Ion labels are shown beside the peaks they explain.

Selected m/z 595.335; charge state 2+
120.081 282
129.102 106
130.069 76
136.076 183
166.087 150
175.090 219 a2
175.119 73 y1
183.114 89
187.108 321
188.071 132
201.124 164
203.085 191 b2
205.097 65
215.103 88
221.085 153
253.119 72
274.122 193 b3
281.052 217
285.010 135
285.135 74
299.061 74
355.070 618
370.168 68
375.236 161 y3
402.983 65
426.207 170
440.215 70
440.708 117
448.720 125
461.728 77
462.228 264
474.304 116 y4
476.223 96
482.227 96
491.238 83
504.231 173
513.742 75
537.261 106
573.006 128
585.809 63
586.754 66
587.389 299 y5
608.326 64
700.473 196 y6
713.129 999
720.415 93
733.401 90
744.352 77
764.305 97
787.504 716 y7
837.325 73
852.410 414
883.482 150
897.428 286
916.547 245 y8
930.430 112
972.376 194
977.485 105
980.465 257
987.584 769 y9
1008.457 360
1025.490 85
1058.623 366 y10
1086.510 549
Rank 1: MAAESLLVTVR
Confidence: 99%
Other possibilities: none
Modifications: none; Formula: C51H92N14O16S; Explained intensity: 29%; Organism: Homo sapiens; Neutral mass: 1188.655 Da; Order not shown by the fragments: T9-V10

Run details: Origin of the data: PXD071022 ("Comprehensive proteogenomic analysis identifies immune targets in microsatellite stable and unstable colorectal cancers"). Taxon: Homo sapiens. Sample conditions: material: primary tumor tissue (colon); clinical group: colorectal adenocarcinoma; extract: HLA class I peptides (W6/32 immunoprecipitation). Protease digestion: not performed. The instrument used was Orbitrap Ascend.